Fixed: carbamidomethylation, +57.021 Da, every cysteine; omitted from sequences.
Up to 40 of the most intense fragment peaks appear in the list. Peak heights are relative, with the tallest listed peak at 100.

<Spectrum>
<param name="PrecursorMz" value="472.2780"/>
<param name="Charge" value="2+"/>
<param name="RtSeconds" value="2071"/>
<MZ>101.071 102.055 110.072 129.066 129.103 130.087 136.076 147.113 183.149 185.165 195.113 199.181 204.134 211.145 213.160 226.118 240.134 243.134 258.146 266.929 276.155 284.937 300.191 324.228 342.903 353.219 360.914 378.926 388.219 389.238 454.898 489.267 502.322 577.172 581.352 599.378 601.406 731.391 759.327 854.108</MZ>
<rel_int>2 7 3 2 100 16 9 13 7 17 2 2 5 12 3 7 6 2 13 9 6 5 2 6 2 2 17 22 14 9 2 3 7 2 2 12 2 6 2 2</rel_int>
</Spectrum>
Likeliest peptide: LVIETPSGK (99%)
Modified residues: none
Chemical formula: C42H74N10O14
Precursor error: +3.0 ppm
Backbone bonds with an ion: 5 of 8
From protein: NusG domain-containing protein (HMPREF9195_01886, A0AA87NQ00)
Location: 40-48
Neutral mass: 942.541 Da
Residues whose order the peaks leave open: L1-V2, I3-E4, P6-S7
Explained peaks:
102.06	E immonium
129.10	y1-H2O
130.09	y1-NH3
147.11	y1
185.17	a2
204.13	y2
213.16	b2
388.22	y4
489.27	y5
731.39	y7

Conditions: Experimental condition: material: cell pellet. Proteins were cut into peptides with trypsin. Source instrument: Q Exactive.